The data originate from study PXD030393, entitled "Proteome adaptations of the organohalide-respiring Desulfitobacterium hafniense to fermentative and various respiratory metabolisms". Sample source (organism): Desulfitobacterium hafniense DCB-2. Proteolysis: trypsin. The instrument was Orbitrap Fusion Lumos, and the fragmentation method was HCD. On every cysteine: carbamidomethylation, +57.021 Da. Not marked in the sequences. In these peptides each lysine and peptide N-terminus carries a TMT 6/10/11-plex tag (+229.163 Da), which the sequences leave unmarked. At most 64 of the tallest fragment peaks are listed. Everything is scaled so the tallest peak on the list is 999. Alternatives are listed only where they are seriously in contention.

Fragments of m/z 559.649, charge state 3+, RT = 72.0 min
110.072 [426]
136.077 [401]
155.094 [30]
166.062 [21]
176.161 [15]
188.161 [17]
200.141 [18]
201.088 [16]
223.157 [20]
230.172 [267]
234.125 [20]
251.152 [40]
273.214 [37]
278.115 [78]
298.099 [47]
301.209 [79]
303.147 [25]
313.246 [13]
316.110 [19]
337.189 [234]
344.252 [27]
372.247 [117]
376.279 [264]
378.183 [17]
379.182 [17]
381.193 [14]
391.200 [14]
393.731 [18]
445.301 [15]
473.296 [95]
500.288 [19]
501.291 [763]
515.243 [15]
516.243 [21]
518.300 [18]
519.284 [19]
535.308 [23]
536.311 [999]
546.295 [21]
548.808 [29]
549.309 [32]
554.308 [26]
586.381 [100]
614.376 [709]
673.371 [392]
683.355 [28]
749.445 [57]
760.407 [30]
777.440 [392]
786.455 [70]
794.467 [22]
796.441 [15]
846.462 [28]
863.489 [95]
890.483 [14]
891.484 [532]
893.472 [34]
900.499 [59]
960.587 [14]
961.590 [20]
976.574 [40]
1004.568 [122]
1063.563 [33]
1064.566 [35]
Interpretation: AAEIYNLHCK
ID confidence: almost certain, 99%
PTMs: only the fixed ones | Matched intensity: 91% | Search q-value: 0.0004 | Organism: Desulfitobacterium hafniense | Order not fixed by the main ion series: none
Fragment assignments: 110.07 [immonium H], 136.08 [immonium Y], 201.09 [int AE], 223.16 [int LH-CO], 230.17 [whole tag], 251.15 [int LH], 273.21 [a1], 278.12 [int YN], 298.10 [int HC], 301.21 [b1], 337.19 [y3(2+)], 344.25 [a2], 372.25 [b2], 376.28 [y1], 391.20 [int IYN], 393.73 [y4(2+)], 473.30 [a3], 501.29 [b3], 518.30 [y2-H2O], 519.28 [y2-NH3], 536.31 [y2], 586.38 [a4], 614.38 [b4], 673.37 [y3], 749.45 [a5], 777.44 [b5], 786.46 [y4], 863.49 [a6], 891.48 [b6], 900.50 [y5], 976.57 [a7], 1004.57 [b7], 1063.56 [y6], 1064.57 [y6+i]